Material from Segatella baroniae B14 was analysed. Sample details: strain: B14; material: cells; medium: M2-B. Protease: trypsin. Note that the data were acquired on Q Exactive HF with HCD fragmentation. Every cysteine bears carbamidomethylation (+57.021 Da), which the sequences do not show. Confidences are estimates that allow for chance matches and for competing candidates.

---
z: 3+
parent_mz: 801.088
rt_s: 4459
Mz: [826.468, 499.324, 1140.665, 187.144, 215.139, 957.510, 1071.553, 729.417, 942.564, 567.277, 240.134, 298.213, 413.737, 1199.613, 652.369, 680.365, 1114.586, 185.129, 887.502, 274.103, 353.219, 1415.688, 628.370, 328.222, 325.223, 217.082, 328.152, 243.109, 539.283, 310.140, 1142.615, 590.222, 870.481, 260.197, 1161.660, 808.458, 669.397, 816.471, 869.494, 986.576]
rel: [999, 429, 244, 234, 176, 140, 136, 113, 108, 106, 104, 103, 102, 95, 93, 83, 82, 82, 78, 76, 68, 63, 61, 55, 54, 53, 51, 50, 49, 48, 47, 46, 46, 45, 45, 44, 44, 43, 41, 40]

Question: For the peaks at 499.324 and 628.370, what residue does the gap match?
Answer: Subtraction gives 129.046, which matches the residue mass of glutamate (E) (129.043).

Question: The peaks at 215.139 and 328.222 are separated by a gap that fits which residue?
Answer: The observed gap, 113.083, agrees with the residue mass of leucine or isoleucine (L/I), 113.084.

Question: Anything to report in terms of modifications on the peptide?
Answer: No reportable modification.

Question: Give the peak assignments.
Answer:
185.129: internal-IA
187.144: a2
215.139: b2
217.082: internal-SE
240.134: internal-PAA
243.109: internal-ANG
260.197: y2
274.103: internal-SEG
298.213: internal-LIA
310.140: internal-PTE-18
328.152: internal-PTE
328.222: b3
353.219: internal-PAAI
413.737: y8^2
499.324: y5
567.277: internal-PTEPAA
628.370: y6
652.369: b7-17
669.397: b7
729.417: y7
808.458: y8-18
816.471: b8
826.468: y8
869.494: b9-18
870.481: b9-17
887.502: b9
957.510: y9
986.576: b10
1071.553: y10
1199.613: y12
1415.688: y14

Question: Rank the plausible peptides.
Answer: TLIANGVFAVSEGANMPTEPAAIK
How sure: 0.99
Next best: none